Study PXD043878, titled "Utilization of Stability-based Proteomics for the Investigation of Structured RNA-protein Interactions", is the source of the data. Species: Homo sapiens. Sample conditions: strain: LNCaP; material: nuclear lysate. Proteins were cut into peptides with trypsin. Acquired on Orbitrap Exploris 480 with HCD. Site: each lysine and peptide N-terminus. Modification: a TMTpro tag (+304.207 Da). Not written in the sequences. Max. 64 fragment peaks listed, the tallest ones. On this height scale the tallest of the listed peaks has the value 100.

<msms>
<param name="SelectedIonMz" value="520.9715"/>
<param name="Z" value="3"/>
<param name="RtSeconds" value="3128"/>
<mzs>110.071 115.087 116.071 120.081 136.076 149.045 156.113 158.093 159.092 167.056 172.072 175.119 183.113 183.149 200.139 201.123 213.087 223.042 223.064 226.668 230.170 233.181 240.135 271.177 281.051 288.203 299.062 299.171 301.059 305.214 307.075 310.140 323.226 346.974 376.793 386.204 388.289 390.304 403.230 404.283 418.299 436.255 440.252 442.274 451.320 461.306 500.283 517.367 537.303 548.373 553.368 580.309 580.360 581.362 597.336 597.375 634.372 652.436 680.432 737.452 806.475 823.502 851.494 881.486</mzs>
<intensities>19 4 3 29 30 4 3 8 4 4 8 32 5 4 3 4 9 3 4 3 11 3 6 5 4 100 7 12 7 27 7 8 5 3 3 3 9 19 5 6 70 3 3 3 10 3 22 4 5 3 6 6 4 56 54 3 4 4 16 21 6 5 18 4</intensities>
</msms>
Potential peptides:
1. IYVGNLPPDIR - almost certain
Mods: only the fixed ones
Chemical formula: C66[13C]7H118N16[15N]2O19
Explained intensity: 72%
Residues the ladder does not order: none
Fragment annotation: 136.076 = Imm-Y, 158.093 = y1-NH3, 172.072 = int GN, 175.119 = y1, 213.087 = int PD, 271.177 = y2-NH3, 288.203 = y2, 299.171 = y5++, 305.214 = cleaved tag, 310.140 = int PPD, 386.204 = y3-NH3, 390.304 = a1, 403.230 = y3, 418.299 = b1, 500.283 = y4, 553.368 = a2, 580.309 = y5-NH3, 581.362 = b2, 597.336 = y5, 652.436 = a3, 680.432 = b3, 737.452 = b4, 823.502 = a5, 851.494 = b5, 881.486 = y8